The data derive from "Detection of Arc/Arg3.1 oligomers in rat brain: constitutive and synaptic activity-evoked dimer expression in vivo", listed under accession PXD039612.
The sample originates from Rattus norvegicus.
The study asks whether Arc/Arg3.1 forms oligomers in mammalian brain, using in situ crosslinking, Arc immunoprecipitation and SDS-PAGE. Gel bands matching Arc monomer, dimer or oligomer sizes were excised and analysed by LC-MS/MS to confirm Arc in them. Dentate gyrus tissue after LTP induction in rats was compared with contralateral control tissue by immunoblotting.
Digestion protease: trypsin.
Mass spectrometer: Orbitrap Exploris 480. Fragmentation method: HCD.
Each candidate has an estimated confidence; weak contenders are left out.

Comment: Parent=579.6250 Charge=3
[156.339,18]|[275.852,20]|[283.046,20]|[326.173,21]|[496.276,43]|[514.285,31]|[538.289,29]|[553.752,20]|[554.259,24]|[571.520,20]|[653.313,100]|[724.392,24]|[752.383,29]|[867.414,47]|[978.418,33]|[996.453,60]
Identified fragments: 326.173 b3-H2O | 496.276 b5-H2O | 514.285 b5 | 538.289 y4 | 553.752 y9-H2O++ | 653.313 y5 | 724.392 b7-NH3 | 752.383 y6 | 867.414 y7 | 996.453 y8
Hits:
1. ETLLGVQEDVDEYVK (fairly confident)
Modifications: none
Theoretical neutral mass: 1735.8516 Da
Precursor error: +0.9 ppm
Explained intensity: 75%
Cleavages seen: 6 of 14
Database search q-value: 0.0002
Protein match: Reticulocalbin-2 (Rcn2, Q62703)
Position in protein: 45-59
Neutral mass: 1735.853 Da
Order not fixed by the main ion series: E1-G5, V6-Q7, E12-K15